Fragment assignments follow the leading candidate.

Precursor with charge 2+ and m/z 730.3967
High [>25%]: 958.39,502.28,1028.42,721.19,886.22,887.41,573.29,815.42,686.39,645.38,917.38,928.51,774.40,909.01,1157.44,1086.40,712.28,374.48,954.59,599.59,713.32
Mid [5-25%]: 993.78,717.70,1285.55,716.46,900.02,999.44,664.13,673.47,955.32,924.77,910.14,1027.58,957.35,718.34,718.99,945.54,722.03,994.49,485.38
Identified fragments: 502.28 is y4, 573.29 is y5 +A, 686.39 is y6 +L, 815.42 is y7 +E, 928.51 is y8 +I, 999.44 is y9 +A, 645.38 is b6, 774.40 is b7 +E, 958.39 is b9 +LA, 1285.55 is b12 +QAQ, 721.19 is parent-H2O(2+)
Suggested sequence: ALFEAIELAQAQR - confident
Precursor error: -2.9 ppm | Matched intensity: 40% | Bonds covered: 7 of 12 | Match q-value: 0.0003 | Species: Bemisia tabaci | Precursor neutral mass: 1458.779 Da

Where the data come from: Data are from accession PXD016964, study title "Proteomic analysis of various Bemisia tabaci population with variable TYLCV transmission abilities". Sample organism: Bemisia tabaci. The sample: material: whole adult insects; medium: cotton seedlings. enzyme=trypsin. What were the spectra measured on? LTQ Orbitrap Velos. Fragment tolerance: 0.5 m/z.